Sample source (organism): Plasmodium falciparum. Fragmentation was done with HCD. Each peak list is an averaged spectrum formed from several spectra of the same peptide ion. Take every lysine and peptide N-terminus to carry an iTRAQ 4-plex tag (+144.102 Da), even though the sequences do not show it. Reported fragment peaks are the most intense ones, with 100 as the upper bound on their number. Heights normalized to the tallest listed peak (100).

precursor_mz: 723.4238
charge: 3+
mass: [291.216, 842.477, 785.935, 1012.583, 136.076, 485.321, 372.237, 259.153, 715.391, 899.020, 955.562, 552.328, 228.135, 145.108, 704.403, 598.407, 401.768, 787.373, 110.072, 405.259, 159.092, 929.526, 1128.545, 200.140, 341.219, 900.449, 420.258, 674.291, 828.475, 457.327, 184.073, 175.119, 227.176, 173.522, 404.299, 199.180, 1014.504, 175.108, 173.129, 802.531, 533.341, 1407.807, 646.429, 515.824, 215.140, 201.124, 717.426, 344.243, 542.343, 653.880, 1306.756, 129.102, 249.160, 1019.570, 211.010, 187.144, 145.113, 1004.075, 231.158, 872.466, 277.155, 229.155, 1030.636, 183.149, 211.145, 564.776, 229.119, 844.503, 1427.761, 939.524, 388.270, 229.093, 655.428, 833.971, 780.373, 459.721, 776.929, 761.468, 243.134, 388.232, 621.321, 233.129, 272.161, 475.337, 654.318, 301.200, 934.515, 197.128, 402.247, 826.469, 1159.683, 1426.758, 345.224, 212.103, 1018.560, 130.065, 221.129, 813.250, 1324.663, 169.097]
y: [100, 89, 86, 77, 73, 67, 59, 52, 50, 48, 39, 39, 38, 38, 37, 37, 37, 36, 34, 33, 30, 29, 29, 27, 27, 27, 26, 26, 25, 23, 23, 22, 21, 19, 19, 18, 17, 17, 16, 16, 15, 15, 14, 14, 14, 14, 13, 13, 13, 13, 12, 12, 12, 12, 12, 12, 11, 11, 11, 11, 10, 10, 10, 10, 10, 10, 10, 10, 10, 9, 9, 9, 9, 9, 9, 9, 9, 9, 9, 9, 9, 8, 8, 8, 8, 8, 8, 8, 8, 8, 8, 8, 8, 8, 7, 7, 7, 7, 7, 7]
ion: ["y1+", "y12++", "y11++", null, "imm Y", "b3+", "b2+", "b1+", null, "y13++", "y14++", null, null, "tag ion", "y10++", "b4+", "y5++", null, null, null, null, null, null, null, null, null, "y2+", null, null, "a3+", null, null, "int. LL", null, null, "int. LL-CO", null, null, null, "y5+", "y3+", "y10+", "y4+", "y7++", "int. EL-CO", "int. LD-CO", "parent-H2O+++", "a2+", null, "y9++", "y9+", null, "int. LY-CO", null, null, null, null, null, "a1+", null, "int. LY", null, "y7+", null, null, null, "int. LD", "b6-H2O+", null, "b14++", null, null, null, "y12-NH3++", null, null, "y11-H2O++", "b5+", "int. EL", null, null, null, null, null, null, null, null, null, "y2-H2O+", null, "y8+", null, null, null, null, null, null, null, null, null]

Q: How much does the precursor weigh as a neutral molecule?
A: Evaluating 3 × (m/z − 1.00728) gives 2167.250 Da.

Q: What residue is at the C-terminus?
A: K, that is, lysine.

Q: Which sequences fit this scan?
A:
  NLLLYTFELDRLIEK | very high, 99%

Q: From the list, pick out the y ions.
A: y1, y2, y3, y4, y5, y7, y8, y9, y10, y11, y12, y13 and y14.

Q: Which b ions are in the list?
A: b1, b2, b3, b4, b5 and b14.

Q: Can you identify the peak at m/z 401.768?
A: The peak at m/z 401.768 is assigned to y5++, which represents the last 5 residues (RLIEK), charge 2+.